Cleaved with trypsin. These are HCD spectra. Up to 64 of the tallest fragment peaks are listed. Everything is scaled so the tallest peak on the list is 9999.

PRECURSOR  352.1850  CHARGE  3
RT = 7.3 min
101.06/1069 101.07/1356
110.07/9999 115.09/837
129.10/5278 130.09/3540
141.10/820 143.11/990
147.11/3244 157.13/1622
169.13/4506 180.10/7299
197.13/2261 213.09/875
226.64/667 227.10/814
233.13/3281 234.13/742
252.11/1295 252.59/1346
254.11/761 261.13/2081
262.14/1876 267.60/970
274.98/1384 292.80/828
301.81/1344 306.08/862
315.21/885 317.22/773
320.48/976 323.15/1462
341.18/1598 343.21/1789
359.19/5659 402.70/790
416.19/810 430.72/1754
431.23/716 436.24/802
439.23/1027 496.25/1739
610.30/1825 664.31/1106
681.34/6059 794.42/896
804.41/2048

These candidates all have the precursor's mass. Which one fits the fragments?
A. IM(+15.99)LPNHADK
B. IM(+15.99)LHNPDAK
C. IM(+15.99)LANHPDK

Answer: C
Tally of matched b and y ions: 5 for A, 4 for B and 9 for C.

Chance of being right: 99%
Ion assignments:
  110.07 Imm-H
  129.10 y(1)-H2O+
  130.09 y(1)-NH3+
  147.11 y(1)+
  180.10 y(3)++
  197.13 b(2)-CH4SO+
  213.09 int. PD
  233.13 a(2)+
  252.11 int. NH
  261.13 b(2)+
  262.14 y(2)+
  323.15 int. ANH
  341.18 y(3)-H2O+
  359.19 y(3)+
  496.25 y(4)+
  610.30 y(5)+
  664.31 y(6)-NH3+
  681.34 y(6)+
  794.42 y(7)+